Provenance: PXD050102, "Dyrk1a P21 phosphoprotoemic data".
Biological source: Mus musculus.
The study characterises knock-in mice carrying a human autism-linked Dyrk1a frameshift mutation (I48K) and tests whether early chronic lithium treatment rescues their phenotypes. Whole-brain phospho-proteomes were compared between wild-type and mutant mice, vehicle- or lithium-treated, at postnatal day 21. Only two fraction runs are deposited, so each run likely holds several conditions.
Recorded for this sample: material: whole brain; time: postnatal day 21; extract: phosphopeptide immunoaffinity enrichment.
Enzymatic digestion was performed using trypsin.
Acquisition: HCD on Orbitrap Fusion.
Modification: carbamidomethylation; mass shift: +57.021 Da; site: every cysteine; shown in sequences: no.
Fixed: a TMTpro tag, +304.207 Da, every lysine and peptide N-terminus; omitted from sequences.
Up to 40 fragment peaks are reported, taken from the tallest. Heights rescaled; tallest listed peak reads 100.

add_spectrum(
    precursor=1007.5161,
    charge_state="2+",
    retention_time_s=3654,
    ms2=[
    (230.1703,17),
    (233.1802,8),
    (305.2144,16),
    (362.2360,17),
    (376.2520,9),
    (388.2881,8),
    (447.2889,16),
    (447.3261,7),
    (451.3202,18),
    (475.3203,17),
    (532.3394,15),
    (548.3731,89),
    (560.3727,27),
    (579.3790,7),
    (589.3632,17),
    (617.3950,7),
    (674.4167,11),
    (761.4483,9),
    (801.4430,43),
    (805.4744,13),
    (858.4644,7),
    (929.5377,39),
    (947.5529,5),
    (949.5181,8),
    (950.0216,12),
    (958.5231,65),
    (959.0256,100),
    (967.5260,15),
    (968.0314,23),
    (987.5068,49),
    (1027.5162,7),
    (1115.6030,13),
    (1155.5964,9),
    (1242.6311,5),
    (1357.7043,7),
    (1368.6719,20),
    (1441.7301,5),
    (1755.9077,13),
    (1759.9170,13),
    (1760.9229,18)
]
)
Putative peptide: GLGGPDGEPASGS[Phospho]PK
Est. probability: 0.99
Lower-ranked matches: n/a
Mass error: +5.5 ppm
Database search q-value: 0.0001
Protein match: Pecanex-like protein 3 (Pcnx3, Q8VI59)
Residues: 1943-1957
Protein's organism: Mus musculus
Residues the ladder does not order: P5-D6, P9-A10, G12-S13
What each peak is:
305.2144  cleaved tag
362.2360  b1
447.3261  a2
451.3202  y1
475.3203  b2
532.3394  b3
548.3731  y2
589.3632  b4
617.3950  y3-H3PO4
674.4167  y4-H3PO4
761.4483  y5-H3PO4
801.4430  b6
858.4644  b7
929.5377  y7-H3PO4
958.5231  precursor-H3PO4 2+
959.0256  precursor-H3PO4 2+ M+1
987.5068  b8
1027.5162  y7
1115.6030  y9-H3PO4
1155.5964  b10
1242.6311  b11
1368.6719  b13-H3PO4
1441.7301  y13-H3PO4